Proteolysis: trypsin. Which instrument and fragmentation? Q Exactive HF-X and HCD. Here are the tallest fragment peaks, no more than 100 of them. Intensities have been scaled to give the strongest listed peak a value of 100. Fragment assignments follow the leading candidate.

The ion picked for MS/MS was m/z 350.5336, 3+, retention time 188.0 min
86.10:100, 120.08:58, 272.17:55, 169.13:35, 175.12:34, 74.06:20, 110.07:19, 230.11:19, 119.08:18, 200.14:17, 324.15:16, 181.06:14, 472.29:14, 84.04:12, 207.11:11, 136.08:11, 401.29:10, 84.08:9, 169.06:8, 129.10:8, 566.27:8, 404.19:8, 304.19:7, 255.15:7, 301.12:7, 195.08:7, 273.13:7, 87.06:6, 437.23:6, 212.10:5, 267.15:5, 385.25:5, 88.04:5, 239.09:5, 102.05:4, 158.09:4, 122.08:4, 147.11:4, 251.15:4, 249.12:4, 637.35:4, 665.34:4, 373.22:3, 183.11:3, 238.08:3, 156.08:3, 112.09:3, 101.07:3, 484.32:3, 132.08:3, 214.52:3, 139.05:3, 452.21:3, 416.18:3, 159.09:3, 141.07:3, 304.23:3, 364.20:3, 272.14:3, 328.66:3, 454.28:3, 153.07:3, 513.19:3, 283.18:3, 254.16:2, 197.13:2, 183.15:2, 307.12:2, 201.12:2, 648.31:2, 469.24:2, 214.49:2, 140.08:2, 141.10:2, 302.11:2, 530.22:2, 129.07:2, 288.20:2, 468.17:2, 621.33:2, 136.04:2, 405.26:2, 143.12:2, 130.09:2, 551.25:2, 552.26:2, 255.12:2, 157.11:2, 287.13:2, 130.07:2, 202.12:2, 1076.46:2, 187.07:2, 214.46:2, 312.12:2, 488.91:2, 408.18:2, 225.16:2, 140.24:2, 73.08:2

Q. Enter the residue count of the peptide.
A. 8 amino acid residues.

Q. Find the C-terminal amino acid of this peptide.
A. Arginine [R].

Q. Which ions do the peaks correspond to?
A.
ion	m/z
y1 +R	175.12
y2 +P	272.17
y3 +I	385.25
y4 +V	484.32
b2 +WH	324.15
b3 +L	437.23
b4 +E	566.27
b5 +V	665.34
y1-H2O	157.11
y1-NH3	158.09
y2-H2O	254.16
y2-NH3	255.15
a5	637.35
E-H2O immonium	84.04
L/I immonium	86.10
E immonium	102.05
H immonium	110.07
R-NH3 immonium	112.09
W immonium	159.09

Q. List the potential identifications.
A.
* WHLEVIPR - confident

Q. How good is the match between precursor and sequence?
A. The theoretical value, m/z 350.5345, yields a relative error of -2.7 ppm.

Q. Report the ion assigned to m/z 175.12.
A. The peak at m/z 175.12 is y1: the last residue (R), charge 1+.

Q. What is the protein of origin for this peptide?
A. Diacylglycerol kinase (DGKG, F7GI17, Callithrix jacchus), residues 558 to 565.